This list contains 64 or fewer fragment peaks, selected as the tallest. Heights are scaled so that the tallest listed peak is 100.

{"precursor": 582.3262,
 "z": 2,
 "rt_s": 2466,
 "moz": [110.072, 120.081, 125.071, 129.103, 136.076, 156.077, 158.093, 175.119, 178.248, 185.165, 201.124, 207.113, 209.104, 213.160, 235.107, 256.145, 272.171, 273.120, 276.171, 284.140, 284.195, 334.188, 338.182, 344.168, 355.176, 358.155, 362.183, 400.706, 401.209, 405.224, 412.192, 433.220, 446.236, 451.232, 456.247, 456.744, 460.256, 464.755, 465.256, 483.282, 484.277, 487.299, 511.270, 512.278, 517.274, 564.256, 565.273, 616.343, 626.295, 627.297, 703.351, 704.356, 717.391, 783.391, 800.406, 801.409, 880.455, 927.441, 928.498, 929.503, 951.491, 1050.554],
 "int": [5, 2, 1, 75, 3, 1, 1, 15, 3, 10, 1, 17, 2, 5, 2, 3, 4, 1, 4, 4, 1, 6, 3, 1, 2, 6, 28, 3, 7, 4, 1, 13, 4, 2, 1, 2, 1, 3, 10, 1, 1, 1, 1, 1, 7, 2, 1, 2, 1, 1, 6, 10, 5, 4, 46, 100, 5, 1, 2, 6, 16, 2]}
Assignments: 136.076 Imm-Y, 158.093 y1-NH3, 175.119 y1, 185.165 a2, 213.160 b2, 284.195 b3, 487.299 y4, 517.274 y9-NH3 2+, 616.343 y5, 717.391 y6, 880.455 y7, 951.491 y8, 1050.554 y9
Sequences that fit:
1. IVAYTEQLAR, 99%
Modified residues: none | Chemical formula: C52H86N14O16 | Calculated mass: 1162.6346 Da | Error: +2.8 ppm | Explained intensity: 15% | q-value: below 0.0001 | Precursor neutral mass: 1162.638 Da

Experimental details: Taxonomy: Moorella thermoacetica ATCC 39073. Protease used: trypsin. Instrument and fragmentation method: Orbitrap Fusion Lumos, HCD.